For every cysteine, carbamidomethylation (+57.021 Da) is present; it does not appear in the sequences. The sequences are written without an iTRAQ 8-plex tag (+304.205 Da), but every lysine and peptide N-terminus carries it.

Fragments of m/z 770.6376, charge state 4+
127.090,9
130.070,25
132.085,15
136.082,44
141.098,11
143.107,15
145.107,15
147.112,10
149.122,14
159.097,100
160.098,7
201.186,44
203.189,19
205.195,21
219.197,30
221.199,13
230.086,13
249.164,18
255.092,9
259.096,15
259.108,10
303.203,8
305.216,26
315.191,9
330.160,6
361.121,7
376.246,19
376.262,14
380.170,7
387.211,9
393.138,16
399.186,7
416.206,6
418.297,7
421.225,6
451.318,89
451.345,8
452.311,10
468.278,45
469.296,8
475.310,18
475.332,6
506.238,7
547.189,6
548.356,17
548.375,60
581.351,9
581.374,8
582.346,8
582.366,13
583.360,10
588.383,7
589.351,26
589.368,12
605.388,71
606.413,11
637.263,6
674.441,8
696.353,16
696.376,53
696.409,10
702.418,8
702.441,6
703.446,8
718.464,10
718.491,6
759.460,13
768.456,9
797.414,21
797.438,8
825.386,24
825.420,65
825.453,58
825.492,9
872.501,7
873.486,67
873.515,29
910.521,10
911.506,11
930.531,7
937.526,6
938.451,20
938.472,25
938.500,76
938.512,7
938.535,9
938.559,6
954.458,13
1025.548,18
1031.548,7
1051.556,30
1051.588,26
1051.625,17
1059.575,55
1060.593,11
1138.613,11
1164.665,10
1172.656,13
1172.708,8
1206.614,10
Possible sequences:
  YLDELILYDNMWDDGNSLGPK: firm
Formula: C125[13C]14H211N31[15N]2O43S; Calculated monoisotopic mass: 3078.5470 Da; Precursor mass error: -8.3 ppm; Share of listed intensity explained: 26%; Backbone bonds with an ion: 12 of 20; Precursor neutral mass: 3078.521 Da; Order taken from the database: Y8-W12, D13-S17
Fragment annotation:
451.318	y1 +K
548.375	y2 +P
605.388	y3 +G
303.203	y3 2+
718.464	y4 +L
1206.614	y9
468.278	b1 +Y
581.351	b2 +L
696.376	b3 +D
825.420	b4 +E
938.512	b5 +L
1051.588	b6 +I
1164.665	b7 +L
393.138	YDN internal
469.296	ELIL internal
547.189	DNMW internal

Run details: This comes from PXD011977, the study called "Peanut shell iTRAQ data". Sample organism: Arachis hypogaea. Sample conditions: run type: fraction series; material: shell; extract: high-pH reversed-phase peptide fraction; itraq channels: mixed treatment conditions. The sample was digested using trypsin. Acquisition instrument: TripleTOF 5600.